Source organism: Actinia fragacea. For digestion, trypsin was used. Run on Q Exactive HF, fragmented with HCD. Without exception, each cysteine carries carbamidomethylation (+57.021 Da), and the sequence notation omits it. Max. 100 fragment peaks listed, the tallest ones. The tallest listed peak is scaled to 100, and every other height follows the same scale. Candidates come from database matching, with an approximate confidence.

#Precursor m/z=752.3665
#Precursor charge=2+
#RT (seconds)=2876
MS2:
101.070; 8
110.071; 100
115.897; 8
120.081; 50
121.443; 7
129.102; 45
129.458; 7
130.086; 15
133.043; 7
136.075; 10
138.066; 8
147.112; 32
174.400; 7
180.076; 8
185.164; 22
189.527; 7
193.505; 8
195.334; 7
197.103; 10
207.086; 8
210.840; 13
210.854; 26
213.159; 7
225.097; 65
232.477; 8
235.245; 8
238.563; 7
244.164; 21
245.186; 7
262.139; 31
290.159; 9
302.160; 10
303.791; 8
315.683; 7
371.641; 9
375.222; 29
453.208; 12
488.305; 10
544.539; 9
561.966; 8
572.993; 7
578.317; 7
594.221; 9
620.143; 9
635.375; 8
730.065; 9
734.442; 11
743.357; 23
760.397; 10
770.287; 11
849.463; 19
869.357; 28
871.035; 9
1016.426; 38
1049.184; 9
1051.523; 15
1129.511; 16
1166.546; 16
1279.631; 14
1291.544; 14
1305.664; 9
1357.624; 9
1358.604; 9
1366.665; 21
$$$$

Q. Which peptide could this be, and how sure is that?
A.
#1 HSLDSN(deam)DVFILDK (confidence 98%)

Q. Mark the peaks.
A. 147.112 (y1 +K); 262.139 (y2 +D); 375.222 (y3 +L); 488.305 (y4 +I); 635.375 (y5 +F); 734.442 (y6 +V); 849.463 (y7 +D); 1051.523 (y9 +SN(deam)); 1166.546 (y10 +D); 1279.631 (y11 +L); 1366.665 (y12 +S); 225.097 (b2 +HS); 453.208 (b4 +LD); 770.287 (b7 +SN(deam)D); 869.357 (b8 +V); 1016.426 (b9 +F); 1129.511 (b10 +I); 1357.624 (b12 +LD); 129.102 (y1-H2O); 130.086 (y1-NH3); 207.086 (b2-H2O); 197.103 (a2); 743.357 (prec-H2O^2); 110.071 (Imm-H); 120.081 (Imm-F)